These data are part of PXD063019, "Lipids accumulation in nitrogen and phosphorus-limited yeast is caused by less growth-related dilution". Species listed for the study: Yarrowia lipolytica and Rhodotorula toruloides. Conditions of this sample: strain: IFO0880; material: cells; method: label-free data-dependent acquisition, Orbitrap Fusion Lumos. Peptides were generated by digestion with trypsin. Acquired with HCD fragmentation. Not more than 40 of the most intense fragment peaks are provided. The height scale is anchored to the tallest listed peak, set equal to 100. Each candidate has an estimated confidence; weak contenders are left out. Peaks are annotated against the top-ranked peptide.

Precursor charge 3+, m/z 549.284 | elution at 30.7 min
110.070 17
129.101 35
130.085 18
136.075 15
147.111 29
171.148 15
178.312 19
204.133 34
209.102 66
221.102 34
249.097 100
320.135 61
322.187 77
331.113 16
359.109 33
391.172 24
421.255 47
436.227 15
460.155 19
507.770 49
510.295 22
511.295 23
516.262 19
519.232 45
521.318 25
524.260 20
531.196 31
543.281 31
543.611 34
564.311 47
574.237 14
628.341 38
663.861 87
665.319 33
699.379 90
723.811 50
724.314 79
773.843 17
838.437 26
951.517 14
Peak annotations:
110.070 → Imm-H
129.101 → y1-H2O
130.085 → y1-NH3
147.111 → y1
204.133 → y2
209.102 → int(HA)
221.102 → a2
249.097 → b2
320.135 → b3
391.172 → b4
507.770 → y10++
519.232 → b5
543.281 → p-H2O+++
543.611 → p-NH3+++
564.311 → y11++
628.341 → y12++
663.861 → y13++
665.319 → b13++
699.379 → y14++
Best candidate: (pyro)-QHAAQIGSDRPNALGK, 99%
Modifications: cyclisation to pyroglutamate on the N-terminus
Elemental formula: C69H112N24O23
Theoretical neutral mass: 1644.8332 Da
Matched intensity: 59%
Backbone bonds with an ion: 8 of 15
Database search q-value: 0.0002
Residues whose order the peaks leave open: Q1-H2, G7-A13